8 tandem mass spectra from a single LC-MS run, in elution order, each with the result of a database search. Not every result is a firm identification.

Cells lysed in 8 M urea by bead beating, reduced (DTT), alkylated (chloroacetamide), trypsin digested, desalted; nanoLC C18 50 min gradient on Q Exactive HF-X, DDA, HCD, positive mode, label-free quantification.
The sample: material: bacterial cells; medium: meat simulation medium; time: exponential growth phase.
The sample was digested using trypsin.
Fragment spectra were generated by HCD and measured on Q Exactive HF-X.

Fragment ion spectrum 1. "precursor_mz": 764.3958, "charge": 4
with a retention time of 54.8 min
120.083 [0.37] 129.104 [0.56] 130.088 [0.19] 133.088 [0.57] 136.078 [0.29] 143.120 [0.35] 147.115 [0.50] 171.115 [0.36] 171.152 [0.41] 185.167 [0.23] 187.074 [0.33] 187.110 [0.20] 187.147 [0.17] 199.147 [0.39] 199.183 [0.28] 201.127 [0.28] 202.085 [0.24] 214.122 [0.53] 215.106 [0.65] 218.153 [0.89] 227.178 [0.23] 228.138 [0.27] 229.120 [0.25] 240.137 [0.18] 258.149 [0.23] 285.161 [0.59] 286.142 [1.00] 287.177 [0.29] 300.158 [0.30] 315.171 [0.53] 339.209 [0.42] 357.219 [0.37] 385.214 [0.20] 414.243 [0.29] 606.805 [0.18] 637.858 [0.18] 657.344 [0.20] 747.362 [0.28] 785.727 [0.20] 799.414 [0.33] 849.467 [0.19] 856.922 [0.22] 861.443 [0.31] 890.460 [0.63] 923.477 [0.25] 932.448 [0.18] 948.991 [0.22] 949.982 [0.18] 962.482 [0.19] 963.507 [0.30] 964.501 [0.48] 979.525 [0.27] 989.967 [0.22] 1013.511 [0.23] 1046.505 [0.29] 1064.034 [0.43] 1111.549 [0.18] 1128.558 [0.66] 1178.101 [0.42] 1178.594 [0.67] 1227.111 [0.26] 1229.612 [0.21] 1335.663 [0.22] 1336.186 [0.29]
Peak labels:
m/z 147.115: y(1) +K
m/z 218.153: y(2) +A
m/z 657.344: y(11)^2
m/z 799.414: y(13)^2 +HF
m/z 856.922: y(14)^2 +D
m/z 948.991: y(16)^2 +AL
m/z 1013.511: y(17)^2 +E
m/z 1064.034: y(18)^2 +T
m/z 1128.558: y(19)^2 +E
m/z 1178.101: y(20)^2 +V
m/z 785.727: y(20)^3
m/z 861.443: y(23)^3 +GGL
m/z 890.460: y(24)^3 +S
m/z 923.477: y(25)^3 +V
m/z 215.106: b(2) +VN[Deamidated]
m/z 286.142: b(3) +A
m/z 385.214: b(4) +V
m/z 129.104: y(1)-H2O
m/z 130.088: y(1)-NH3
m/z 201.127: y(2)-NH3
m/z 315.171: y(3)-H2O
m/z 187.110: a(2)
m/z 258.149: a(3)
m/z 357.219: a(4)
m/z 202.085: internal SGG
m/z 228.138: internal GGL
m/z 300.158: internal ALD
m/z 120.083: imm. F
m/z 1178.594: y(20)^2+i
Hits:
#1 VN[Deamidated]AVSGGLVETEALDHFPNREELLEDAK with an M+1 precursor [strong, 85%]
#2 VNAVSGGLVETEALDHFPNREELLEDAK with an M+2 precursor [very weak, 5%]
The extra dalton could be deamidation or an isotope peak.

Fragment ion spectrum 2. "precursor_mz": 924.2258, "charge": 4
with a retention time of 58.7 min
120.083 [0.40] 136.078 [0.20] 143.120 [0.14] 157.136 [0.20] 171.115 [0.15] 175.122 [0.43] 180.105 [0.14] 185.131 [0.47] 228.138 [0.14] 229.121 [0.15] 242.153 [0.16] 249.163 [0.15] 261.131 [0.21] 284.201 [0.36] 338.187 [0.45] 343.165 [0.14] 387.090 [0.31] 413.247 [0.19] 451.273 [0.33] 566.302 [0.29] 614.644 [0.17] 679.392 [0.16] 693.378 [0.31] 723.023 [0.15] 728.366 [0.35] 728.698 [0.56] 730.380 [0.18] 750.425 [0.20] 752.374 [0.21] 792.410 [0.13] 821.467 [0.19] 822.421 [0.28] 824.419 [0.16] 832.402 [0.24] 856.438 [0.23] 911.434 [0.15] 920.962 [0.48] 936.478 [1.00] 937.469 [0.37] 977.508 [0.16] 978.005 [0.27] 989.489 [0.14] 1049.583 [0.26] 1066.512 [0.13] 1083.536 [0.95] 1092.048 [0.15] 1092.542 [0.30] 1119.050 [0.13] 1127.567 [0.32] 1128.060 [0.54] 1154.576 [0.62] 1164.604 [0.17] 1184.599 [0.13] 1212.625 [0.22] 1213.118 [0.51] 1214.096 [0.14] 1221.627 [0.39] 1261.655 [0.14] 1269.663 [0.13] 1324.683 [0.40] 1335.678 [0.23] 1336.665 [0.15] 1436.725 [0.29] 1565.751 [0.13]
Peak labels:
m/z 175.122: y(1) +R
m/z 338.187: y(2) +Y
m/z 451.273: y(3) +I
m/z 693.378: y(5) +NQ
m/z 822.421: y(6) +E
m/z 1083.536: y(8) +FN
m/z 1154.576: y(9) +A
m/z 1324.683: y(11) +GL
m/z 261.131: b(2) +LM[Oxidation]
m/z 792.410: b(14)^2
m/z 856.438: b(15)^2 +Q
m/z 920.962: b(16)^2 +E
m/z 977.508: b(17)^2 +L
m/z 1092.542: b(19)^2 +N[Deamidated]D
m/z 728.698: b(19)^3
m/z 1128.060: b(20)^2 +A
m/z 752.374: b(20)^3
m/z 1184.599: b(21)^2 +L
m/z 1213.118: b(22)^2 +G
m/z 1066.512: y(8)-NH3
m/z 1119.050: b(20)-H2O^2
m/z 242.153: internal ALG
m/z 284.201: internal LGL
m/z 120.083: imm. F
m/z 136.078: imm. Y
m/z 978.005: b(17)^2+i
Hits:
#1 LM[Oxidation]IEKPFGHNLESAQELN[Deamidated]DALGLAFNENQIYR with an M+2 precursor [weak, 55%]
#2 LM[Oxidation]IEKPFGHNLESAQELNDALGLAFNENQIYR with an M+3 precursor [very weak, 35%]
The extra dalton could be deamidation or an isotope peak.

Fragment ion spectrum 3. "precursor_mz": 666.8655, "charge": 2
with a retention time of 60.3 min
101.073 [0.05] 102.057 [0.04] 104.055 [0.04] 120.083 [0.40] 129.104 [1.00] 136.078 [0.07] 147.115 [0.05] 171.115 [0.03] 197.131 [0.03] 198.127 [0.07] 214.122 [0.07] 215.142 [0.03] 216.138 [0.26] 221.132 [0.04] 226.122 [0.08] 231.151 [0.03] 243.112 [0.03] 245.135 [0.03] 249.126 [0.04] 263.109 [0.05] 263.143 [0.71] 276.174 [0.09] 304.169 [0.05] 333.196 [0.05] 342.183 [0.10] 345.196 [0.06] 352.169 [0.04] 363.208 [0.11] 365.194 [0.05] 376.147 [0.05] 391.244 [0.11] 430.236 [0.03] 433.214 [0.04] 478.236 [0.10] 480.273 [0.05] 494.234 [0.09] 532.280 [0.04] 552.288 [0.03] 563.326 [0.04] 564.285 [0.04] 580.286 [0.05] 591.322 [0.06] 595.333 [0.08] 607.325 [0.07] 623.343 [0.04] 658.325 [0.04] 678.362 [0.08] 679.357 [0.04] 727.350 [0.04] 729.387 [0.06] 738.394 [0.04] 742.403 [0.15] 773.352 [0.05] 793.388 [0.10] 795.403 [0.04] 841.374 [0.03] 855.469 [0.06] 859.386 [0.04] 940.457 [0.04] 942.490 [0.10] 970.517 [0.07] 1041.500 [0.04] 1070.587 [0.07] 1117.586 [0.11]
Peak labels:
m/z 263.143: y(2) +PF
m/z 391.244: y(3) +K
m/z 595.333: y(5) +GF
m/z 742.403: y(6) +F
m/z 970.517: y(8) +DI
m/z 1117.586: y(9) +F
m/z 623.343: y(10)^2 +K
m/z 216.138: b(2) +SK
m/z 363.208: b(3) +F
m/z 478.236: b(4) +D
m/z 591.322: b(5) +I
m/z 738.394: b(6) +F
m/z 942.490: b(8) +GF
m/z 1070.587: b(9) +K
m/z 198.127: b(2)-H2O
m/z 345.196: b(3)-H2O
m/z 563.326: a(5)
m/z 263.109: internal FD
m/z 276.174: internal KF
m/z 333.196: internal GFK
m/z 352.169: internal FGF
m/z 433.214: internal DIFG
m/z 120.083: imm. F
Hits:
#1 SKFDIFGFKPF [very strong, 99%]

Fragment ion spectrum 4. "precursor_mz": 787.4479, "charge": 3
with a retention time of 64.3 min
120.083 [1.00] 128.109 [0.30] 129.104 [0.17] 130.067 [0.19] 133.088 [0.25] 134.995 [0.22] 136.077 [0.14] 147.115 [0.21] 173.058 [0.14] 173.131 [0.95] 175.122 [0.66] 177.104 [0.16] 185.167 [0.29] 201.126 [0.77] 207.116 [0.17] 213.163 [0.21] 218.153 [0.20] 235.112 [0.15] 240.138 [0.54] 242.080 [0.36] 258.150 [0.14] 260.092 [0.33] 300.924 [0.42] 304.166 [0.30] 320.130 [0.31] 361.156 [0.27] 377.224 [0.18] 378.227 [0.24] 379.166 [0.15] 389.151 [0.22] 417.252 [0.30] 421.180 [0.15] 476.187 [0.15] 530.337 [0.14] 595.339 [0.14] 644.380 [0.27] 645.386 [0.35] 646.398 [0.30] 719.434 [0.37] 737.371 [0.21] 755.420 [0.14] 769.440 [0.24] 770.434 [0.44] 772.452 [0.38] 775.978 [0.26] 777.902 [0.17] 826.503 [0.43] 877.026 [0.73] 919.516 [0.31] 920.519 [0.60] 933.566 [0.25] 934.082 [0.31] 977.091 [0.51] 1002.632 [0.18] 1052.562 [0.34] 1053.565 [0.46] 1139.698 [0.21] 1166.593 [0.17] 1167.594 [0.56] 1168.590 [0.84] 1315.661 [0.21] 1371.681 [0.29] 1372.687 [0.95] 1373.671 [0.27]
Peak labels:
m/z 147.115: y(1) +K
m/z 218.153: y(2) +A
m/z 1002.632: y(10)
m/z 1139.698: y(11) +H
m/z 719.434: y(14)^2 +GLQ
m/z 775.978: y(15)^2 +I
m/z 826.503: y(16)^2 +T
m/z 877.026: y(17)^2 +T
m/z 933.566: y(18)^2 +L
m/z 977.091: y(19)^2 +S
m/z 173.058: b(2) +N[Deamidated]G
m/z 260.092: b(3) +S
m/z 129.104: y(1)-H2O
m/z 201.126: y(2)-NH3
m/z 242.080: b(3)-H2O
m/z 389.151: b(4)-H2O
m/z 476.187: b(5)-H2O
m/z 379.166: internal GSFS
m/z 120.083: imm. F
Hits:
#1 N[Deamidated]GSFSLTTIGLQHATALTLTIAK with an M+1 precursor [strong, 90%]

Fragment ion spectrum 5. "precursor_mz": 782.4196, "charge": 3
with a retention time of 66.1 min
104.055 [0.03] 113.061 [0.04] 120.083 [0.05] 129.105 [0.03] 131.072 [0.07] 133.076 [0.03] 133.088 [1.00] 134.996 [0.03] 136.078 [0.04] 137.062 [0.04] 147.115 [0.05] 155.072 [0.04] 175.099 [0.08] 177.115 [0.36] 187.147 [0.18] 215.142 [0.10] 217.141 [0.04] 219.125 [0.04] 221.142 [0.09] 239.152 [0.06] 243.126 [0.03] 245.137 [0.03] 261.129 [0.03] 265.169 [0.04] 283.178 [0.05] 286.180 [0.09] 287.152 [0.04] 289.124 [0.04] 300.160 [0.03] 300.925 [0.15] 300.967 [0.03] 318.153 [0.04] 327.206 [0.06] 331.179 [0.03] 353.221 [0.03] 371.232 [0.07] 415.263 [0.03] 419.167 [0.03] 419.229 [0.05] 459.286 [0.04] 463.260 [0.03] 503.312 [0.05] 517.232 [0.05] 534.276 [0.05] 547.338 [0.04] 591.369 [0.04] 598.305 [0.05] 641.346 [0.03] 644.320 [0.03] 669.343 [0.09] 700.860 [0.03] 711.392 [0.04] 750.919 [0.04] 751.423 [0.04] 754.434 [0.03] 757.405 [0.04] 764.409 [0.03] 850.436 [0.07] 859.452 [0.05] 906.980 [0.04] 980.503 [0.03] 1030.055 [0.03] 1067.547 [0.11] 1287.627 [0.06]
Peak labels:
m/z 1067.547: y(9)
m/z 534.276: y(9)^2
m/z 1287.627: y(11) +GY
m/z 644.320: y(11)^2
m/z 700.860: y(12)^2 +L
m/z 757.405: y(13)^2 +L
m/z 850.436: y(15)^2 +GE
m/z 906.980: y(16)^2 +L
m/z 980.503: y(17)^2 +M[Oxidation]
m/z 215.142: b(2) +TL
m/z 286.180: b(3) +A
m/z 187.147: a(2)
m/z 300.160: internal LGE
m/z 318.153: internal AVM[Oxidation]
m/z 104.055: imm. M
m/z 136.078: imm. Y
Hits:
#1 TLAVM[Oxidation]LGELLGYPAHMEDLVR with an M+1 precursor [strong, 90%]

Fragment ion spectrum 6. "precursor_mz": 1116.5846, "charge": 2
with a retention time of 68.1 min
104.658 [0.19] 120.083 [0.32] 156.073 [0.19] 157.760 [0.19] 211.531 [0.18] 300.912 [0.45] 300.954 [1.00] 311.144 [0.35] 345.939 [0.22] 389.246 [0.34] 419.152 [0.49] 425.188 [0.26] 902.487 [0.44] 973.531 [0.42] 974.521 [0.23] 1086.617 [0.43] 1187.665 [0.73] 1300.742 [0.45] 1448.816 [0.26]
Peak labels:
m/z 389.246: y(3) +LEK
m/z 902.487: y(8)
m/z 973.531: y(9) +A
m/z 1086.617: y(10) +L
m/z 1187.665: y(11) +T
m/z 1300.742: y(12) +I
m/z 311.144: b(2) +FY
m/z 425.188: b(3) +N
m/z 120.083: imm. F
Hits:
#1 FYNASNSFITLAGDLDILEK with an M+1 precursor [strong, 90%]

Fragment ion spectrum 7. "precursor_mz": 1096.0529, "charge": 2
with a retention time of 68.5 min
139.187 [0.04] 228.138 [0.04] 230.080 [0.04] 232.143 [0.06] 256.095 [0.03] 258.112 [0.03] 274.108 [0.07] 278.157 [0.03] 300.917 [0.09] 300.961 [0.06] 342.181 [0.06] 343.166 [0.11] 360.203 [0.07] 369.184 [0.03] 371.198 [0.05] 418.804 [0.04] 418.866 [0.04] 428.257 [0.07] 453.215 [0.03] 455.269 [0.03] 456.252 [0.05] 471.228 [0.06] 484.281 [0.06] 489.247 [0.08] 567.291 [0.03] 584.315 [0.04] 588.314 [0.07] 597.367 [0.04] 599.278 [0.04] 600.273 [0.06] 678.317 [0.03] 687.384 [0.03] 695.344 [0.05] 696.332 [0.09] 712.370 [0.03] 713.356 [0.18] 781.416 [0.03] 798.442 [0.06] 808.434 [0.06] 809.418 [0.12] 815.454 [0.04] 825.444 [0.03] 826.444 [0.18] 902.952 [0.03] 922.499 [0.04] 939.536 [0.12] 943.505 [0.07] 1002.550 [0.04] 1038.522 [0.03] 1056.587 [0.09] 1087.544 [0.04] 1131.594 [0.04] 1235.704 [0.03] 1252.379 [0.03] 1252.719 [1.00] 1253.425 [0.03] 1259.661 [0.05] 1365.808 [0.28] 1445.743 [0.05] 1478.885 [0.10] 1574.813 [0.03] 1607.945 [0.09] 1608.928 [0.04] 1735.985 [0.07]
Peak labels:
m/z 278.157: y(2) +MK
m/z 1002.550: y(8)
m/z 1131.594: y(9) +E
m/z 1259.661: y(10) +Q
m/z 1445.743: y(12) +SV
m/z 1574.813: y(13) +E
m/z 902.952: y(15)^2 +TE
m/z 1038.522: y(18)^2 +GTL
m/z 274.108: b(3) +N[Deamidated]GT
m/z 256.095: b(3)-H2O
m/z 369.184: b(4)-H2O
m/z 599.278: b(6)-H2O
m/z 1087.544: p-NH3^2
Hits:
#1 N[Deamidated]GTLTEESVQEIVDHFIMK [strong, 90%]

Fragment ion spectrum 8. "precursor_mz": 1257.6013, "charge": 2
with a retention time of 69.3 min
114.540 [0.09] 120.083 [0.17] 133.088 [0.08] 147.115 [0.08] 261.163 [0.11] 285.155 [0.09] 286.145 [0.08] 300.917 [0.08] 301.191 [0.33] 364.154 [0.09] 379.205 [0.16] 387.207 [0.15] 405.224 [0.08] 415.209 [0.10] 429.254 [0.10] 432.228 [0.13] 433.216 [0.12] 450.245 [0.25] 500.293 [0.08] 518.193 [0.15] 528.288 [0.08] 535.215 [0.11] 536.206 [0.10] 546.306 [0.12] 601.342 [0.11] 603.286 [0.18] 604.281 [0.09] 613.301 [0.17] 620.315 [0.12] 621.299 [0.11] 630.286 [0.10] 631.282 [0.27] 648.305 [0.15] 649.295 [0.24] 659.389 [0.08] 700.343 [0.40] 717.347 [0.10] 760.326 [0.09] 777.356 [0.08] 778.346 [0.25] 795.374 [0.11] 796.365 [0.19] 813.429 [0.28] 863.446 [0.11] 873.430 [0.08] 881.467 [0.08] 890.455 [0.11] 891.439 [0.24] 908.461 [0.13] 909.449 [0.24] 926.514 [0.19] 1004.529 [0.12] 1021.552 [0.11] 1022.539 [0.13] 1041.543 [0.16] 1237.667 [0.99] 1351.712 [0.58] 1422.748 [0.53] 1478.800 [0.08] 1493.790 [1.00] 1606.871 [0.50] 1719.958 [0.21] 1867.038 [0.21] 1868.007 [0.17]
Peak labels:
m/z 147.115: y(1) +K
m/z 301.191: y(3) +PG
m/z 429.254: y(5) +GA
m/z 500.293: y(6) +A
m/z 601.342: y(7) +T
m/z 1478.800: y(16)
m/z 286.145: b(3) +ADV
m/z 890.455: y(19)-H2O^2
m/z 120.083: imm. F
Hits:
#1 ADVQTMAMGMAASMGSFLLTAGAPGK [weak, 60%]